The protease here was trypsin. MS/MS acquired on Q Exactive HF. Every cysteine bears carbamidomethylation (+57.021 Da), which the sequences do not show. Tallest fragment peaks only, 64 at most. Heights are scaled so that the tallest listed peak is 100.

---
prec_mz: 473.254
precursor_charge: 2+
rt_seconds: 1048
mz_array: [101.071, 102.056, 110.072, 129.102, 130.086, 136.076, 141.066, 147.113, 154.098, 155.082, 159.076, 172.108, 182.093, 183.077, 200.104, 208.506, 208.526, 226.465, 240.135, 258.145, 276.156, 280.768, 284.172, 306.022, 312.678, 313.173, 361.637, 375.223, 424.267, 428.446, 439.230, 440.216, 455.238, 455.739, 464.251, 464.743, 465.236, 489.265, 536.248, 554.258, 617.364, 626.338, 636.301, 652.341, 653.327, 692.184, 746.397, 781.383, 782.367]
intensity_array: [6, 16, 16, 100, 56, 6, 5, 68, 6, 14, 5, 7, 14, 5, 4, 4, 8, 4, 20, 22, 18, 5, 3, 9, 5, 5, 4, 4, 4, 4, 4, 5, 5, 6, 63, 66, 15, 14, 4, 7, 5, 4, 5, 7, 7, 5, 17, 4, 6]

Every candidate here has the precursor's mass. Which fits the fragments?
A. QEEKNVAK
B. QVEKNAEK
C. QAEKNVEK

Best fit: C
Matched fragment ions of the b and y series: 1 for A, 2 for B and 7 for C.

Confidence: 0.99
Fragment annotation: y1-H2O (129.10), y1 (147.11), precursor-NH3(2+) (464.74), precursor-H2O(2+) (464.25), y1-NH3 (130.09), y2-H2O (258.15), y2 (276.16), y6 (746.40), immonium E (102.06), b2-H2O (182.09), y4 (489.27), b6-NH3 (653.33), a2 (172.11), b6-H2O (652.34), b5-NH3 (554.26), a1 (101.07), b7-NH3 (782.37), y5 (617.36), b4-NH3 (440.22), b2-NH3 (183.08), b7-H2O (781.38), b2 (200.10), b4-H2O (439.23), y3 (375.22)